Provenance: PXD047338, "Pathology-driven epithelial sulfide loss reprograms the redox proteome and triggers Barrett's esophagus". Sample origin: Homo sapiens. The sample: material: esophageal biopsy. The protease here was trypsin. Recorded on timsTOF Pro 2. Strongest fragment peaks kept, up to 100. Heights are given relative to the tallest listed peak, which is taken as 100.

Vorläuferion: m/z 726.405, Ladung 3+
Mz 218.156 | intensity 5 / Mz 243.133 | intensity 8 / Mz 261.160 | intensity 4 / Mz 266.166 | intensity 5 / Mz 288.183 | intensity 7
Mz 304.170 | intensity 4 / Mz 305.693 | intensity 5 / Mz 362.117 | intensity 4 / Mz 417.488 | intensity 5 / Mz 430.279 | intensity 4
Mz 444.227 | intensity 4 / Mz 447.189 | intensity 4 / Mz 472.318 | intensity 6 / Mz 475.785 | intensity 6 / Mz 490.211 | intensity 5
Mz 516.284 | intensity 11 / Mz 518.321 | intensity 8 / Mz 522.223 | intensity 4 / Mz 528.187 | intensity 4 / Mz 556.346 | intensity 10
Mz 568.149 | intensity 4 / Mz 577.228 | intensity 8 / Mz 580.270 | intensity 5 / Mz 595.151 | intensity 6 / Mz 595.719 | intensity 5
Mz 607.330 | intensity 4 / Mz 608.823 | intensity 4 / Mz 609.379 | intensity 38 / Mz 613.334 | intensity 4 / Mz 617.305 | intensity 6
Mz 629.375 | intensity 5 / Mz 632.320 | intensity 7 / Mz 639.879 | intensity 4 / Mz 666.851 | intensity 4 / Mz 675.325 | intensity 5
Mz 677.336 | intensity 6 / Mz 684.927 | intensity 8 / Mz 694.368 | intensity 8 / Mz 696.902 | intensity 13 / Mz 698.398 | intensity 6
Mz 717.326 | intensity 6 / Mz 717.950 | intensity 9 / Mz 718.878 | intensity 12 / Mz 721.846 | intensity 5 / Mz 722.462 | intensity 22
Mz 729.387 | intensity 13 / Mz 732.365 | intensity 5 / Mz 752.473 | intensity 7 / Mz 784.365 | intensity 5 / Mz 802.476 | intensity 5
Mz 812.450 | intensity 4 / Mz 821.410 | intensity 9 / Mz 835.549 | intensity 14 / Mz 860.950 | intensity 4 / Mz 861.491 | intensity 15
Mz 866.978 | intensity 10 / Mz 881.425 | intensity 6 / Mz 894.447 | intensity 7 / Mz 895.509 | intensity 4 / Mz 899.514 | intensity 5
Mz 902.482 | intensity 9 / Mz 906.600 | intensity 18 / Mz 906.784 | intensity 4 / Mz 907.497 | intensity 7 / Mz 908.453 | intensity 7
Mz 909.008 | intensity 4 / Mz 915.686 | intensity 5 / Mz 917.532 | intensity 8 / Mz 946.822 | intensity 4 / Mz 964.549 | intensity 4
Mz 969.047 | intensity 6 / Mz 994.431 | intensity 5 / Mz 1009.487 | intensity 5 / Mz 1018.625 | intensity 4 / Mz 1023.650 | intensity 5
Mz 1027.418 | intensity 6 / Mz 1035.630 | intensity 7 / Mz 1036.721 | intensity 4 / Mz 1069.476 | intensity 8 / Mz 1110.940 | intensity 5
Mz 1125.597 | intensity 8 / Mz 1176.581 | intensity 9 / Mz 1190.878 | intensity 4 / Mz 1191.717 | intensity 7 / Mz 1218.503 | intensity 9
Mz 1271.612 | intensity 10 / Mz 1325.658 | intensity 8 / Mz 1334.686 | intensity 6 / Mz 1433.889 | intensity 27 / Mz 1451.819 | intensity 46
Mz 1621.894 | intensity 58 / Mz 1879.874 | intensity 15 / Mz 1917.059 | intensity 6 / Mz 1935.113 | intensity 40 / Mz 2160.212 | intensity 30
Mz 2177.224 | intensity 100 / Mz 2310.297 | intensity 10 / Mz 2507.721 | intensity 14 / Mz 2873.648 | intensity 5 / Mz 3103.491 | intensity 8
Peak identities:
y4	472.32
y5 +H	609.38
y6 +I	722.46
y7 +L	835.55
y8 +A	906.60
y9 +E	1035.63
y9++	518.32
y11 +GV	1191.72
y12++ +S	639.88
y13++ +N	696.90
y15 +TQ	1621.89
y17++ +LV	917.53
y18 +T	1935.11
b5	556.35
y17-NH3++	909.01
y18-H2O	1917.06
b11-NH3	1125.60
b13-NH3	1325.66
p	2177.22
Best hit: NKTLVTQNSGVEALIHAILR
Assignment confidence: good
Close rivals: none
PTMs: none; Molecular formula: C95H165N29O29; Calculated monoisotopic mass: 2176.2328 Da; Share of listed intensity explained: 39%; Cleavages seen: 12 of 19; Protein: Junction plakoglobin (JUP, P14923); Residues: 425-444; Taxon: Homo sapiens